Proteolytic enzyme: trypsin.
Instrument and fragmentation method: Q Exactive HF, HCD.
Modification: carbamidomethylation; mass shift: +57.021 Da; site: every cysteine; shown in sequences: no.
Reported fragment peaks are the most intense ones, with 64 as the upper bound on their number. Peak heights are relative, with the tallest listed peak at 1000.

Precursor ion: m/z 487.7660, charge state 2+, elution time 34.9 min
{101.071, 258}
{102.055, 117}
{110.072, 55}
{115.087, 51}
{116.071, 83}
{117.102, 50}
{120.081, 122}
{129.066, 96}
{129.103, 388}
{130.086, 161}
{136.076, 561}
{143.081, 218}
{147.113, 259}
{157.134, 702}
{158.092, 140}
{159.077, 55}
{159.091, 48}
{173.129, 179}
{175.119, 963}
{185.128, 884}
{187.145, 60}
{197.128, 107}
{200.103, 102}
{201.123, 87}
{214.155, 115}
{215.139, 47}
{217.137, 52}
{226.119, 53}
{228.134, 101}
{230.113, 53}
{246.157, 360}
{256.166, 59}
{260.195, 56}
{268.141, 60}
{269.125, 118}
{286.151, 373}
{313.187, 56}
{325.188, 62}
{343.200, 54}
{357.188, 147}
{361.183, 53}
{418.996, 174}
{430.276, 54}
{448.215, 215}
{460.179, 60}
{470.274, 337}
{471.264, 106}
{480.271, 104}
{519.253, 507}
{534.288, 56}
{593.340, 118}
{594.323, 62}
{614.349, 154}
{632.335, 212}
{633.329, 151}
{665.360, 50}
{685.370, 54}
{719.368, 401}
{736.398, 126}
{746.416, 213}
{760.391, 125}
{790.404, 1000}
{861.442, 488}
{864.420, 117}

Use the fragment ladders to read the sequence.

The precursor appears at m/z 487.7660 with charge 2+; its neutral mass is 973.517 Da.

y series from the C-terminal end, starting value H2O + H+ (19.018):
y1 175.119: +156.101 = R
y? 361.183: +186.064 = a gap consistent with W, or A + D, or E + G
y? 448.215: +87.032 = S
y? 519.253: +71.038 = A
y? 632.335: +113.082 = L/I
y? 719.368: +87.033 = S
y? 790.404: +71.036 = A
y? 861.442: +71.038 = A
Taking the last y ion from MH+ leaves 113.08 = L/I

b ions read from the N-terminal end; the starting point is a proton (1.007):
b2 185.128: +184.121 = a gap consistent with A + L/I
b3 256.166: +71.038 = A
b4 343.200: +87.034 = S
b? 614.349: +271.149 = an open gap
MH+ - H2O - last b ion: 342.17 = a gap consistent with R + W

From these steps alone: LAASLAS<gap 186.064>R. L is written for L/I.

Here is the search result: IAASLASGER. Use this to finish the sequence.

GE accounts for the 186.064 gap (calc. 186.064).
Whole peptide: calculated 973.519 Da, measured 973.517.

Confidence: 99%
Fragment ions:
175.119  y1
361.183  y3
448.215  y4
519.253  y5
632.335  y6
719.368  y7
790.404  y8
861.442  y9
185.128  b2
256.166  b3
343.200  b4
614.349  b7
158.092  y1-NH3
286.151  y2-H2O
325.188  b4-H2O
157.134  a2
115.087  internal AA-CO
143.081  internal AA
159.077  internal AS
173.129  internal SL-CO
201.123  internal SL
230.113  internal AAS
102.055  E immonium